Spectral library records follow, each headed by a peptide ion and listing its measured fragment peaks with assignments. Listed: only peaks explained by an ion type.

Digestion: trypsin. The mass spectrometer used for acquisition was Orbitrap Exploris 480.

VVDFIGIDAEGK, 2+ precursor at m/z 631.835
120.081	9	imm(F)
129.102	6	y1-H2O
171.149	67	a2
199.144	26	b2
204.134	13	y2
235.108	9	int(DF-CO)
263.103	10	int(DF)
286.140	6	int(GID)
314.171	42	b3
333.177	11	y3
357.177	7	int(GIDA)
362.171	8	int(VDF)
376.186	8	int(DFI)
404.214	21	y4
429.197	5	int(IDAE)
433.208	11	int(DFIG)
433.245	12	a4
461.238	7	b4
475.255	5	y9 2+
519.241	28	y5
689.346	100	y7
802.430	42	y8
949.498	28	y9
1064.526	83	y10
1163.595	10	y11
Confidence: 99%